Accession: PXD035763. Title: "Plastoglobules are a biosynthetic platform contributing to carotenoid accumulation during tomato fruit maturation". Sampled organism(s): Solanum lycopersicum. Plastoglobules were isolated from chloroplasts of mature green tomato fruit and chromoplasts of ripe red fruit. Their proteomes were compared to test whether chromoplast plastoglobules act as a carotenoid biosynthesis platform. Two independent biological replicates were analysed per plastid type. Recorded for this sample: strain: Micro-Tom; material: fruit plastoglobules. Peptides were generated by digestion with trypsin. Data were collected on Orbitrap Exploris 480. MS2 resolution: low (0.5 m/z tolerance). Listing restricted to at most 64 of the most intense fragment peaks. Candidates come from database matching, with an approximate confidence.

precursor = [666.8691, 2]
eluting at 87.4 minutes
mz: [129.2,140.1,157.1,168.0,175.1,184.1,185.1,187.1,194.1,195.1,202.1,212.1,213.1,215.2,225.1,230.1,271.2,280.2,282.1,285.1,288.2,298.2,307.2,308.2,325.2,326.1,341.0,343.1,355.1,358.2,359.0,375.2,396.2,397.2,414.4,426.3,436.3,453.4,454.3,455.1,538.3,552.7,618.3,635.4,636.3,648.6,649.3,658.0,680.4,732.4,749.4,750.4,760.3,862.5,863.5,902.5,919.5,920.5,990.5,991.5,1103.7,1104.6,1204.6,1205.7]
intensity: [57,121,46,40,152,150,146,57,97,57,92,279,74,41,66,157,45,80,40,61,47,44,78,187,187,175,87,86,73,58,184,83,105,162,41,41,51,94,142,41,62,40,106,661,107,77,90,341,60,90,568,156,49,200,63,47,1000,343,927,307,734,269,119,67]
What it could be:
1) QTLAGLNPYSIR, almost certain
PTMs: none; Elemental formula: C59H97N17O18; Error: +2.9 ppm; Share of listed intensity explained: 78%; Neutral mass: 1331.724 Da; Residues the ladder does not order: none
Fragment annotation: 157.1 y1-H2O | 175.1 y1 | 202.1 a2 | 212.1 b2-H2O | 230.1 b2 | 271.2 y2-NH3 | 288.2 y2 | 325.2 b3-H2O | 343.1 b3 | 358.2 y3-NH3 | 375.2 y3 | 396.2 b4-H2O | 397.2 b4-NH3 | 453.4 b5-H2O | 454.3 b5-NH3 | 455.1 b5-NH3+i | 538.3 y4 | 618.3 y5-NH3 | 635.4 y5 | 636.3 y5+i | 658.0 parent-H2O^2 | 680.4 b7-H2O | 732.4 y6-NH3 | 749.4 y6 | 750.4 y6+i | 862.5 y7 | 863.5 y7+i | 902.5 y8-NH3 | 919.5 y8 | 920.5 y8+i | 990.5 y9 | 991.5 y9+i | 1103.7 y10 | 1104.6 y10+i | 1204.6 y11 | 1205.7 y11+i